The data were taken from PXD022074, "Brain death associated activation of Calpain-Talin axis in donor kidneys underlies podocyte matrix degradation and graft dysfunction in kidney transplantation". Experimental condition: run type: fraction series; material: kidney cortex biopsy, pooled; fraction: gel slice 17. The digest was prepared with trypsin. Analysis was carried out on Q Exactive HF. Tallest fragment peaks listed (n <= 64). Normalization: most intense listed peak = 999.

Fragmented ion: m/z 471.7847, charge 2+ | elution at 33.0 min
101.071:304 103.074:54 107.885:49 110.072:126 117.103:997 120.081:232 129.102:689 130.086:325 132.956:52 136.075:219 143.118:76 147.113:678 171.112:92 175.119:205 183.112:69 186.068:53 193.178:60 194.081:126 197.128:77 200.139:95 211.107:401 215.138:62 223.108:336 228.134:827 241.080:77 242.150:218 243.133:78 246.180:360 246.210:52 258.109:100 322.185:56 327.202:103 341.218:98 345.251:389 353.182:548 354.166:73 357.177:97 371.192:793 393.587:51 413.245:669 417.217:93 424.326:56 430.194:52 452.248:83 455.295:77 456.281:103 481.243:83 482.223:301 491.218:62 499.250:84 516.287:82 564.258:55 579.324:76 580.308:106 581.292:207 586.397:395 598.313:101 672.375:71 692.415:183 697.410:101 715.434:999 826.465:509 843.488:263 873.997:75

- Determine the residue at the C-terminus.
  Lysine (K).

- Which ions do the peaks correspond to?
  y1 +K (147.113), y2 +V (246.180), y3 +V (345.251), y5 +IQ (586.397), y6 +E (715.434), y7 +Q (843.488), b2 +VQ (228.134), b3 +E (357.177), b5 +IQ (598.313), y1-H2O (129.102), y1-NH3 (130.086), y4-H2O (455.295), y4-NH3 (456.281), y7-NH3 (826.465), y7-H2O 2+ (413.245), b2-NH3 (211.107), b4-H2O (452.248), b5-H2O (580.308), b5-NH3 (581.292), a2 (200.139), internal-EI-CO (215.138), internal-IQ (242.150), internal-EI (243.133), internal-QE (258.109), internal-QVV (327.202), internal-IQV (341.218), internal-QEI-H2O (353.182), internal-QEI (371.192), internal-QEIQ (499.250), imm. Q (101.071)

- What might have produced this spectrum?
  VQEIQVVK
Confidence: confident, 99%
Other contenders: n/a